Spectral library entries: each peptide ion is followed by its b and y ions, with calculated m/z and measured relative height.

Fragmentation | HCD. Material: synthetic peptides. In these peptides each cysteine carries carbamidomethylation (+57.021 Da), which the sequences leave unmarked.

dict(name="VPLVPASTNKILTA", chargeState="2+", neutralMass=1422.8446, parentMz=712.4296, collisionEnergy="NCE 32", peak_list=[(191.103,9,"y2"),(197.128,28,"b2"),(304.187,1,"y3"),(310.213,100,"b3"),(409.281,38,"b4"),(504.298,1,"b10(2+)"),(508.293,7,"y10(2+)"),(545.366,2,"y5"),(557.827,1,"y11(2+)"),(560.840,4,"b11(2+)"),(577.371,1,"b6"),(617.382,1,"b12(2+)"),(659.409,2,"y6"),(662.895,2,"y13(2+)"),(664.403,1,"b7"),(667.906,1,"b13(2+)"),(760.456,1,"y7"),(847.488,3,"y8"),(879.493,1,"b9"),(918.525,2,"y9"),(1007.588,2,"b10"),(1015.578,51,"y10"),(1114.647,4,"y11"),(1120.672,3,"b11"),(1227.731,2,"y12"),(1233.757,1,"b12")])

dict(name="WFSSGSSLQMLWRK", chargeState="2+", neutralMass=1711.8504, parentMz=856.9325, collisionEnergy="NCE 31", peak_list=[(147.113,27,"y1"),(303.214,11,"y2"),(334.155,24,"b2"),(421.187,15,"b3"),(489.293,17,"y3"),(602.377,13,"y4"),(646.843,14,"y11(2+)"),(690.359,56,"y12(2+)"),(733.418,23,"y5"),(763.893,24,"y13(2+)"),(852.389,10,"b8"),(861.476,19,"y6"),(974.560,9,"y7"),(1061.592,18,"y8"),(1148.625,17,"y9"),(1205.646,25,"y10"),(1292.678,25,"y11"),(1379.710,100,"y12"),(1526.778,14,"y13")])

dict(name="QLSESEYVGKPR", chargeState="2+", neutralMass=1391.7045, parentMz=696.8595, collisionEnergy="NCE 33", peak_list=[(175.119,17,"y1"),(242.150,30,"b2"),(272.172,51,"y2"),(329.182,7,"b3"),(400.267,10,"y3"),(457.288,56,"y4"),(468.251,8,"y8(2+)"),(556.357,28,"y5"),(576.288,12,"y10(2+)"),(632.830,11,"y11(2+)"),(719.420,47,"y6"),(848.462,22,"y7"),(935.495,62,"y8"),(1064.537,21,"y9"),(1151.569,100,"y10"),(1264.653,8,"y11")])

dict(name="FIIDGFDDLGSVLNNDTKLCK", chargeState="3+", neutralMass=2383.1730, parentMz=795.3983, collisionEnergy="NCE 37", peak_list=[(147.113,77,"y1"),(261.160,33,"b2"),(307.143,100,"y2"),(420.228,59,"y3"),(548.323,36,"y4"),(649.370,33,"y5"),(878.440,33,"y7"),(992.483,78,"y8"),(1105.567,81,"y9"),(1291.667,39,"y11"),(1348.689,72,"y12")])

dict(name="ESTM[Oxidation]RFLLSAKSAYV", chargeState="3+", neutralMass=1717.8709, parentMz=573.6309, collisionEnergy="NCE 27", peak_list=[(118.086,49,"y1"),(217.082,5,"b2"),(281.150,16,"y2"),(363.195,5,"y7(2+)"),(384.671,7,"b6(2+)"),(419.737,7,"y8(2+)"),(441.213,9,"b7(2+)"),(497.755,6,"b8(2+)"),(567.314,16,"y5"),(627.864,9,"y11(2+)"),(638.351,25,"y6"),(684.353,5,"b12(2+)"),(701.382,8,"y12(2+)"),(719.872,13,"b13(2+)"),(725.383,100,"y7"),(751.905,26,"y13(2+)"),(768.334,10,"b6"),(795.421,9,"y14(2+)"),(801.403,6,"b14(2+)"),(838.467,53,"y8"),(881.419,23,"b7"),(951.551,4,"y9"),(994.503,13,"b8"),(1081.535,2,"b9"),(1152.572,10,"b10")])

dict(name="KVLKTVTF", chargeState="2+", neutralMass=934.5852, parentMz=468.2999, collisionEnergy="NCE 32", peak_list=[(166.086,100,"y1"),(228.171,7,"b2"),(267.134,76,"y2"),(341.255,17,"b3"),(469.350,11,"b4"),(570.397,8,"b5"),(595.345,21,"y5"),(669.466,9,"b6"),(708.429,41,"y6"),(770.513,15,"b7"),(807.497,24,"y7")])

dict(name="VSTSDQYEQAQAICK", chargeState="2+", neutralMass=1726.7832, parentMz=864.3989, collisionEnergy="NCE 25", peak_list=[(147.113,13,"y1"),(187.108,8,"b2"),(288.155,2,"b3"),(307.143,100,"y2"),(375.187,4,"b4"),(420.228,38,"y3"),(490.214,18,"b5"),(491.265,58,"y4"),(618.273,17,"b6"),(619.323,35,"y5"),(619.795,6,"y10(2+)"),(677.309,4,"y11(2+)"),(690.360,44,"y6"),(720.825,9,"y12(2+)"),(771.349,42,"y13(2+)"),(781.336,16,"b7"),(814.865,19,"y14(2+)"),(818.419,44,"y7"),(910.379,11,"b8"),(947.461,71,"y8"),(1038.438,9,"b9"),(1109.475,10,"b10"),(1110.525,56,"y9"),(1237.533,10,"b11"),(1238.583,25,"y10"),(1308.570,11,"b12"),(1353.610,15,"y11"),(1421.654,10,"b13"),(1440.642,11,"y12"),(1541.690,3,"y13"),(1581.685,2,"b14")])

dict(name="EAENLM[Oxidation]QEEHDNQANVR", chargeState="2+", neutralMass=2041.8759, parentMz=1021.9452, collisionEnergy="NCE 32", peak_list=[(175.119,39,"y1"),(201.087,16,"b2"),(274.187,17,"y2"),(330.130,15,"b3"),(388.230,32,"y3"),(444.173,28,"b4"),(459.267,36,"y4"),(477.231,9,"y8(2+)"),(557.257,32,"b5"),(587.326,27,"y5"),(606.274,4,"y10(2+)"),(670.303,10,"y11(2+)"),(701.369,97,"y6"),(704.292,9,"b6"),(743.821,20,"y12(2+)"),(800.363,23,"y13(2+)"),(816.396,75,"y7"),(832.351,6,"b7"),(857.384,20,"y14(2+)"),(921.905,12,"y15(2+)"),(953.455,100,"y8"),(957.424,3,"y16(2+)"),(961.393,5,"b8"),(1082.497,83,"y9"),(1211.540,61,"y10"),(1227.495,5,"b10"),(1339.599,58,"y11"),(1342.522,8,"b11"),(1486.634,19,"y12")])

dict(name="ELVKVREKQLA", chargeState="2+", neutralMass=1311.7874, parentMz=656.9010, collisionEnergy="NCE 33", peak_list=[(203.139,18,"y2"),(243.134,97,"b2"),(331.198,8,"y3"),(342.202,10,"b3"),(459.293,7,"y4"),(470.297,4,"b4"),(486.303,35,"y8(2+)"),(491.806,22,"b8(2+)"),(535.838,52,"y9(2+)"),(555.835,78,"b9(2+)"),(569.366,5,"b5"),(592.380,21,"y10(2+)"),(612.377,100,"b10(2+)"),(725.467,7,"b6"),(744.436,30,"y6"),(843.505,56,"y7"),(854.509,9,"b7"),(971.600,81,"y8"),(982.604,41,"b8"),(1070.668,54,"y9"),(1110.663,12,"b9")])

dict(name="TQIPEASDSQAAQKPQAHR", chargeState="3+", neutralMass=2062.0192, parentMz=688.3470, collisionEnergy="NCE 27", peak_list=[(175.119,2,"y1"),(230.114,47,"b2"),(312.178,1,"y2"),(343.198,12,"b3"),(608.326,6,"y5"),(611.326,2,"y11(2+)"),(668.839,1,"y12(2+)"),(712.355,3,"y13(2+)"),(736.421,2,"y6"),(747.874,5,"y14(2+)"),(812.395,2,"y15(2+)"),(860.922,100,"y16(2+)"),(864.480,1,"y7"),(917.464,16,"y17(2+)"),(935.517,2,"y8"),(1006.554,2,"y9"),(1221.645,1,"y11")])

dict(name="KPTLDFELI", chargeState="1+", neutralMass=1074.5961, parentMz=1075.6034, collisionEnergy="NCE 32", peak_list=[(226.155,39,"b2"),(327.203,14,"b3"),(440.287,29,"b4"),(555.314,53,"b5"),(702.382,38,"b6"),(831.425,100,"b7"),(944.509,94,"b8"),(947.508,19,"y8")])

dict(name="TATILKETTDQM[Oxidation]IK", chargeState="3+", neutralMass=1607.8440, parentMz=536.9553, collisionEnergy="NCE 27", peak_list=[(147.113,6,"y1"),(173.092,34,"b2"),(260.197,1,"y2"),(274.140,5,"b3"),(325.663,1,"y5(2+)"),(376.186,1,"y6(2+)"),(387.224,1,"b4"),(407.232,2,"y3"),(426.710,1,"y7(2+)"),(429.750,4,"b8(2+)"),(535.291,8,"y4"),(555.279,15,"y9(2+)"),(611.821,40,"y10(2+)"),(650.318,10,"y5"),(668.363,21,"y11(2+)"),(675.334,1,"b12(2+)"),(718.887,100,"y12(2+)"),(751.365,7,"y6"),(754.405,11,"y13(2+)"),(757.445,1,"b7"),(852.413,8,"y7"),(981.456,11,"y8"),(1109.551,3,"y9"),(1222.635,2,"y10")])